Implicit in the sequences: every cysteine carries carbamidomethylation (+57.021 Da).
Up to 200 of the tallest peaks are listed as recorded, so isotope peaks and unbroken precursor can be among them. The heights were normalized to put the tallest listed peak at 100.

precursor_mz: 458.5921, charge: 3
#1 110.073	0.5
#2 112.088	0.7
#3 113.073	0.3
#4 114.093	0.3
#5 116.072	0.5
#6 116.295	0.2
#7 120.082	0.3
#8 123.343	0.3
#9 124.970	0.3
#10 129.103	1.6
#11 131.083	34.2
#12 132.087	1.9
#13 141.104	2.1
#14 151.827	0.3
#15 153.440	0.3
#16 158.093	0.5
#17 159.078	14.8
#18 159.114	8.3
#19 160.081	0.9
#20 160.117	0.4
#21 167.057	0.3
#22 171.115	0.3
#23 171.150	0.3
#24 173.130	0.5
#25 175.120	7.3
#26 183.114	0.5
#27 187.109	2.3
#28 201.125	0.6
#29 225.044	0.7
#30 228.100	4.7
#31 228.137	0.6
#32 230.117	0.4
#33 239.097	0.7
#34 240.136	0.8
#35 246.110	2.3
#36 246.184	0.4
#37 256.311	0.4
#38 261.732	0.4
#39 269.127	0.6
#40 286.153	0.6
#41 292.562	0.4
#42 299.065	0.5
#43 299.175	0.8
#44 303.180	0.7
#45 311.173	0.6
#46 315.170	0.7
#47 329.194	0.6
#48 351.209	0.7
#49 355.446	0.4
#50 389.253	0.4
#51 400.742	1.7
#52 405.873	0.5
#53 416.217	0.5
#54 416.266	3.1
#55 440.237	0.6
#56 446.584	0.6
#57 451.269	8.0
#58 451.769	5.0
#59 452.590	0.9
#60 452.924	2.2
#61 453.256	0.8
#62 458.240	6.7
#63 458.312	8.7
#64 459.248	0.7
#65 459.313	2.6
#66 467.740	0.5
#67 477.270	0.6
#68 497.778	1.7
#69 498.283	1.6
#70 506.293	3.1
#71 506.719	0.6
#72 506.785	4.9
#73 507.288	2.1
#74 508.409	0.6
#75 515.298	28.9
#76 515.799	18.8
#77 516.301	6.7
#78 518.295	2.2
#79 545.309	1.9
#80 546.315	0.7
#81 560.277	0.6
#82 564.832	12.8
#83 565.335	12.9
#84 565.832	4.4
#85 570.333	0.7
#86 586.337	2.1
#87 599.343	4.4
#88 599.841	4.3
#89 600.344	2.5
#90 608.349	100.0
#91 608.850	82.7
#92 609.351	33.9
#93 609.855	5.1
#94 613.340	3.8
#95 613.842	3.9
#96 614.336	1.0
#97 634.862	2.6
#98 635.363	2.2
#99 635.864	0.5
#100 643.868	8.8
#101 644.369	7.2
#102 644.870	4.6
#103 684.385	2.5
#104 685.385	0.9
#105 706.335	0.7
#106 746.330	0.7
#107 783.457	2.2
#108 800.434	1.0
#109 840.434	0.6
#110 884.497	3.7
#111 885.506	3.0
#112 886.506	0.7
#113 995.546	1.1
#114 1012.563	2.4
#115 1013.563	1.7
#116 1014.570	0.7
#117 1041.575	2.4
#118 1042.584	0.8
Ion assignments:
y1: 175.120
y2: 303.180
y3: 416.266
y4: 545.309
y5^2: 351.209
y6^2: 400.742
y7^2: 451.269
y8^2: 515.298
y9^2: 564.832
y10^2: 608.349
y11^2: 643.868
b2: 159.078
b3: 246.110
y1-NH3: 158.093
y2-NH3: 286.153
y5-NH3: 684.385
y6-NH3: 783.457
y7-NH3: 884.497
y8-NH3: 1012.563
y8-H2O^2: 506.293
y8-NH3^2: 506.785
y10-H2O^2: 599.343
y11-H2O^2: 634.862
b3-H2O: 228.100
a2: 131.083
p-H2O^3: 452.590
SV-CO internal: 159.114
TV-CO internal: 173.130
TV-H2O internal: 183.114
SV internal: 187.109
TV internal: 201.125
VQ internal: 228.137
QT internal: 230.117
SVQ internal: 315.170
SVQT internal: 416.217
imm(R-NH3): 112.088
a2+i: 132.087
b2+i: 160.081
SV-CO internal+i: 160.117
y7^2+i: 451.769
y8-NH3^2+i: 507.288
y8^2+i: 515.799
y8^2+2i: 516.301
y4+i: 546.315
y9^2+i: 565.335
y9^2+2i: 565.832
y10-H2O^2+i: 599.841
y10-H2O^2+2i: 600.344
y10^2+i: 608.850
y10^2+2i: 609.351
y10^2+3i: 609.855
y11-H2O^2+i: 635.363
y11-H2O^2+2i: 635.864
y11^2+i: 644.369
y11^2+2i: 644.870
y5-NH3+i: 685.385
y7-NH3+i: 885.506
y7-NH3+2i: 886.506
y8-NH3+i: 1013.563
y8-NH3+2i: 1014.570
ID: SASVQTVREIQR (99%)
Elemental formula: C56H100N20O20
Theoretical neutral mass: 1372.7423 Da
Precursor mass error: +8.9 ppm
Order not fixed by the main ion series: none

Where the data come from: Sample source (organism): Homo sapiens. Digestion protease: trypsin. Fragmentation was carried out by HCD.